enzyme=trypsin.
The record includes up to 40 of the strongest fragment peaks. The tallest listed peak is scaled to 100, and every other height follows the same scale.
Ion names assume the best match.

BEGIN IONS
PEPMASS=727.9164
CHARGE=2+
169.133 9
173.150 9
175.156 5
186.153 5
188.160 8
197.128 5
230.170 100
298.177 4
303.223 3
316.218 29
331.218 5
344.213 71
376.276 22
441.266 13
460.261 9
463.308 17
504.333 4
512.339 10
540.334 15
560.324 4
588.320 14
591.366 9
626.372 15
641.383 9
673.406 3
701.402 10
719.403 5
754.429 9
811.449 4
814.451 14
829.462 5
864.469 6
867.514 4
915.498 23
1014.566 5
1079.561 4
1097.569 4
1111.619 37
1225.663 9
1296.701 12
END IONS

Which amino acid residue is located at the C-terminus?
It is lysine (K).

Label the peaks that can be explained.
376.28 (y1+), 463.31 (y2+), 626.37 (y3+), 814.45 (y5+), 915.50 (y6+), 1014.57 (y7+), 1111.62 (y8+), 344.21 (b1+), 441.27 (b2+), 540.33 (b3+), 641.38 (b4+), 829.46 (b6+), 1079.56 (b8+), 811.45 (b6-H2O+), 316.22 (a1+), 512.34 (a3+), 719.40 (precursor-NH3++), 169.13 (internal PV-CO), 197.13 (internal PV), 298.18 (internal PVT), 230.17 (whole tag)

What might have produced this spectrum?
(tmt)-NPVTSTYSK(tmt)
ID confidence: almost certain
Could also be: nothing close

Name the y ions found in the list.
y1, y2, y3, y5, y6, y7 and y8.

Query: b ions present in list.
b1, b2, b3, b4, b6 and b8.

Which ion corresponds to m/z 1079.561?
The peak at m/z 1079.561 comes from b8+, that is, the first 8 residues (NPVTSTYS), charge 1+.